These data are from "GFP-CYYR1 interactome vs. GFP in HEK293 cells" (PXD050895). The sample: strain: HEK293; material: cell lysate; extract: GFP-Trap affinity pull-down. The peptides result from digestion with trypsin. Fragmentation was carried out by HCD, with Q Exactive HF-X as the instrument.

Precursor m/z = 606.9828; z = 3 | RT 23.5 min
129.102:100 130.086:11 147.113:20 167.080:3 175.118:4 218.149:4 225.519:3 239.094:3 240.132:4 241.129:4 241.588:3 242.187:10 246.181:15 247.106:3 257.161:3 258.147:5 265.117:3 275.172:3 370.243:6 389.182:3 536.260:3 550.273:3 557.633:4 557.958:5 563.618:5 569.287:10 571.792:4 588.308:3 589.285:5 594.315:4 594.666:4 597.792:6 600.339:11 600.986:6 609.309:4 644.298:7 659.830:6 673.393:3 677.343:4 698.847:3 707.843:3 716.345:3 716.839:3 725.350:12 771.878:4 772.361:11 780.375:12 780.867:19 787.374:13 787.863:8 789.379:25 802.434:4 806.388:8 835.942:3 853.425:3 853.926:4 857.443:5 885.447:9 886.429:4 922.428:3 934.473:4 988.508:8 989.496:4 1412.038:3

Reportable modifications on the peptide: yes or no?
The answer is no.

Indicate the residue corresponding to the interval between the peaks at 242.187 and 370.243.
Gap 128.056: glutamine (Q), residue mass 128.059.

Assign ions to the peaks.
{"y1+": 147.11, "y2+": 275.17, "y5+": 673.39, "y6+": 802.43, "y8+": 988.51, "y10++": 609.31, "y11++": 659.83, "y12++": 725.35, "y13++": 789.38, "y14++": 853.43, "y14+++": 569.29, "b2+": 242.19, "b3+": 370.24, "y1-H2O+": 129.10, "y1-NH3+": 130.09, "y2-H2O+": 257.16, "y2-NH3+": 258.15, "y9-NH3++": 550.27, "y12-H2O++": 716.35, "y12-NH3++": 716.84, "y13-H2O++": 780.38, "y13-NH3++": 780.87, "precursor-H2O+++": 600.99, "y14++ iso1": 853.93}

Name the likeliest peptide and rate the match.
IKQMTTQGEELREQK [near certain]